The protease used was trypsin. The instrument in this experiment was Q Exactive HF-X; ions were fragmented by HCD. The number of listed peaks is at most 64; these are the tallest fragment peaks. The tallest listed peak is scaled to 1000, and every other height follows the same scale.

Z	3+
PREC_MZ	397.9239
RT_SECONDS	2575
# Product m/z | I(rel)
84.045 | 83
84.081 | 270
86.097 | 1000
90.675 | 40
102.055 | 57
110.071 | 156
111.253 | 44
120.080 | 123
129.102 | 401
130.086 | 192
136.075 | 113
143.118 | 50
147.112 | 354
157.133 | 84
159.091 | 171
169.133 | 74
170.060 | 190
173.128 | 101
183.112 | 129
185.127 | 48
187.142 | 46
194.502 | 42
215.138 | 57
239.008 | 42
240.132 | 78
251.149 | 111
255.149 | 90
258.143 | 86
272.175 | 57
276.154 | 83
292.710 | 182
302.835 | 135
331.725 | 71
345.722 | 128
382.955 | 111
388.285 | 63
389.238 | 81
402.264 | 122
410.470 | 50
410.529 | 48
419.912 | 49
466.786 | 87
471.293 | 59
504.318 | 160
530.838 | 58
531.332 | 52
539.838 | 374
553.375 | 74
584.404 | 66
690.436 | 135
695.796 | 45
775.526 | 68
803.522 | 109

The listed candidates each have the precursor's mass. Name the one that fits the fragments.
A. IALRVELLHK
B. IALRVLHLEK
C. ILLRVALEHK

B fits best. b and y ions matched: 5 for A, 9 for B and 2 for C.

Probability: 95%
Lower-ranked matches: IALRVHLLEK 5%
Ions assigned for the first candidate: y1 147.112 | y2 276.154 | y3 389.238 | y8^2 504.318 | y9^2 539.838 | b2 185.127 | b5 553.375 | b7 803.522 | b7^2 402.264 | y1-18 129.102 | y1-17 130.086 | y2-18 258.143 | y9-18^2 530.838 | a2 157.133 | a7 775.526 | int. LH 251.149 | E-18 immonium 84.045 | K-17 immonium 84.081 | L/I immonium 86.097 | E immonium 102.055 | H immonium 110.071